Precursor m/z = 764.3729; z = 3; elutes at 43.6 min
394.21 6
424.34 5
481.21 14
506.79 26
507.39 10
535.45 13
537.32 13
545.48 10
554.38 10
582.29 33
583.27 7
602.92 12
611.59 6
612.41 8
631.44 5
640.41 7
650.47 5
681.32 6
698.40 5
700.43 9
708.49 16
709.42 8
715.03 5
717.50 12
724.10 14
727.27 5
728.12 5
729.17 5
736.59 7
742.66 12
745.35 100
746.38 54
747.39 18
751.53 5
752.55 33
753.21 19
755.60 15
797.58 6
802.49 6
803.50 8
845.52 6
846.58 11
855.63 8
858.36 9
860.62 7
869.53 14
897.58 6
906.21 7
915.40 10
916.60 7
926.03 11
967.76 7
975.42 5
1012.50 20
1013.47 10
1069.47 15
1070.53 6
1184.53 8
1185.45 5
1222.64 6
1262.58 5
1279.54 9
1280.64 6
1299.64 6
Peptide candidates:
- QKLALGSFFDDGPGIYTSC(+57.02)SK 99%
PTMs: carbamidomethylation on C19
Elemental formula: C102H155N25O33S
Share of listed intensity explained: 72%
Cleavages seen: 14 of 20
Precursor neutral mass: 2290.097 Da
Residues the ladder does not order: Q1-A4, G6-S7, C19-K21
Marked peaks: 394.21 (y3) | 481.21 (y4) | 582.29 (y5) | 745.35 (y6) | 858.36 (y7) | 915.40 (y8) | 1012.50 (y9) | 506.79 (y9 2+) | 1069.47 (y10) | 535.45 (y10 2+) | 1184.53 (y11) | 1299.64 (y12) | 650.47 (y12 2+) | 724.10 (y13 2+) | 797.58 (y14 2+) | 869.53 (y16 2+) | 926.03 (y17 2+) | 554.38 (b5) | 698.40 (b7) | 845.52 (b8) | 1222.64 (b11) | 1279.54 (b12) | 640.41 (b12 2+) | 717.50 (b14 2+) | 855.63 (b16 2+) | 906.21 (b17 2+) | 727.27 (y6-H2O) | 424.34 (b4-NH3) | 537.32 (b5-NH3) | 545.48 (b10-H2O 2+) | 602.92 (b11-H2O 2+) | 1262.58 (b12-NH3) | 708.49 (b14-H2O 2+) | 846.58 (b16-H2O 2+) | 583.27 (y5 M+1) | 746.38 (y6 M+1) | 916.60 (y8 M+1) | 1013.47 (y9 M+1) | 1070.53 (y10 M+1) | 1185.45 (y11 M+1) | 1280.64 (b12 M+1)

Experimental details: Data were collected with CID fragmentation on Orbitrap Fusion ETD. Low-resolution MS/MS; allow 0.5 m/z on fragment masses. These are synthetic peptides, not a digest.